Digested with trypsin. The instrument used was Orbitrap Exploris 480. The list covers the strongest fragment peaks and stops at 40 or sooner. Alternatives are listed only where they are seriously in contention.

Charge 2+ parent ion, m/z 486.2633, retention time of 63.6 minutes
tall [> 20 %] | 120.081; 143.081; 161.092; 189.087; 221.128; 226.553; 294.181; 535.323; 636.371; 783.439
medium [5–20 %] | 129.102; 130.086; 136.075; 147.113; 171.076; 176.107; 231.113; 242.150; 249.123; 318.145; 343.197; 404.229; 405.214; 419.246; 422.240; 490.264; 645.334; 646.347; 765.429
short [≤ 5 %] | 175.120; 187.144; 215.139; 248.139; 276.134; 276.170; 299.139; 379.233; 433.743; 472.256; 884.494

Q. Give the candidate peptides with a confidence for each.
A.
1) STFTLQFK (99%)

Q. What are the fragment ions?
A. 147.113: y1, 294.181: y2, 422.240: y3, 535.323: y4, 636.371: y5, 783.439: y6, 884.494: y7, 189.087: b2, 129.102: y1-H2O, 130.086: y1-NH3, 276.170: y2-H2O, 404.229: y3-H2O, 405.214: y3-NH3, 765.429: y6-H2O, 433.743: y7-H2O++, 171.076: b2-H2O, 318.145: b3-H2O, 161.092: a2, 187.144: internal TL-CO, 215.139: internal TL, 221.128: internal TF-CO, 231.113: internal TF-H2O, 242.150: internal LQ, 248.139: internal QF-CO, 249.123: internal TF, 276.134: internal QF, 343.197: internal TLQ, 490.264: internal FTLQ, 120.081: imm F

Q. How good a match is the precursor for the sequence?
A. Theory gives m/z 486.2635; the error is then -0.3 ppm.

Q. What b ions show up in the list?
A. b2.

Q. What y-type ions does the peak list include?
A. y1, y2, y3, y4, y5, y6 and y7.

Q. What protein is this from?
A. Peptidase S8 (CBS1_04240, A0ABX5QRB4), residues 574 to 581.